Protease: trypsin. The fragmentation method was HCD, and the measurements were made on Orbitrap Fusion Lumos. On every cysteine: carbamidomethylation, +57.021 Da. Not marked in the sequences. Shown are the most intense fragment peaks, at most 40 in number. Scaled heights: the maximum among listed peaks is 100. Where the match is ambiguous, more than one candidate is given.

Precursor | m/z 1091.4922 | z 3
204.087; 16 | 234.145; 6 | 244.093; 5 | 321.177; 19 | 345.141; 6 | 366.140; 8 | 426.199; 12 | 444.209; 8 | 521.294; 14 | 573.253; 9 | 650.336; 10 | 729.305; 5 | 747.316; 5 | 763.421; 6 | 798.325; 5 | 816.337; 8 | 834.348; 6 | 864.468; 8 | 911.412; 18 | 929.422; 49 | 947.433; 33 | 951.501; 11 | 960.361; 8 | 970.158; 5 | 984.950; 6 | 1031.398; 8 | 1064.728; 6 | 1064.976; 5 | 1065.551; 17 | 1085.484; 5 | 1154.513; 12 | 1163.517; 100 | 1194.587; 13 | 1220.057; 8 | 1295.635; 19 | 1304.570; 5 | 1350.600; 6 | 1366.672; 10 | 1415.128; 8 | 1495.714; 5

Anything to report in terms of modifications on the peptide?
No modifications to list.

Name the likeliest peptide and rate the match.
1) DQTVESSSLPMESQEEEATENSTLESLSSK, 99%

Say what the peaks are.
ion	m/z
y21^2+	1163.517
b9-18	929.422
b9	947.433
y3	321.177
y12	1295.635
y10	1065.551
y5	521.294
y11	1194.587
y21-18^2+	1154.513
b4-18	426.199
y9	951.501
y6	650.336
y13	1366.672
b5	573.253
b8-18	816.337
y8	864.468
y26^2+	1415.128
y22^2+	1220.057
b4	444.209
b8	834.348
y2	234.145
y18^2+	984.950
y7	763.421
y25^2+	1350.600
b3	345.141
b12	1304.570
b7-18	729.305
b7	747.316
b2	244.093
p-18^3+	1085.484
y14	1495.714